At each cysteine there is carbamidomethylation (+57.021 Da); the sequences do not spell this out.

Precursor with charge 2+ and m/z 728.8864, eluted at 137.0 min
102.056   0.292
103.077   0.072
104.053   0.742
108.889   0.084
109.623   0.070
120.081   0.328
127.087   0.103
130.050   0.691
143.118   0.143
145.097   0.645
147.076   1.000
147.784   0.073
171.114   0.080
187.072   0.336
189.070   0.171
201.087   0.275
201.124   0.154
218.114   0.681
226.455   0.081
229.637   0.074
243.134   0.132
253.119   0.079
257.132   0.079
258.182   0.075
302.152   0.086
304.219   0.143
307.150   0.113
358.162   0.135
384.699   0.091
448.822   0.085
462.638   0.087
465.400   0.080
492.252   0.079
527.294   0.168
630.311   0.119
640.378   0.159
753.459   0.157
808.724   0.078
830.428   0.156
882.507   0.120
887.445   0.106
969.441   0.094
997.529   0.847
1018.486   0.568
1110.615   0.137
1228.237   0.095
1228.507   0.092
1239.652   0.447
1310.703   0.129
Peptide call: RIQEIIEDLEAQ
Assignment confidence: very strong, 99%
Alternatives: n/a
Mods: none
Matched intensity: 50%
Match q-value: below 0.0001
Protein's organism: Homo sapiens
Measured neutral mass: 1455.758 Da
Specificity: one end was not made by the enzyme
Order not shown by the fragments: R1-E4
Peak labels: y(1) (147.076), b(8) (997.529), y(1)-NH3 (130.050), y(2) (218.114), b(10) (1239.652), imm(E) (102.056), y(2)-NH3 (201.087), b(4) (527.294), b(5) (640.378), b(6) (753.459), b(9) (1110.615), IED internal (358.162), EI internal (243.134), b(11) (1310.703), b(7) (882.507)

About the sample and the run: Material from Homo sapiens was analysed. Sample details: material: brain microvessels; extract: tryptic peptides (FASP). Digest: trypsin. Instrument = Q Exactive HF; fragmentation = HCD.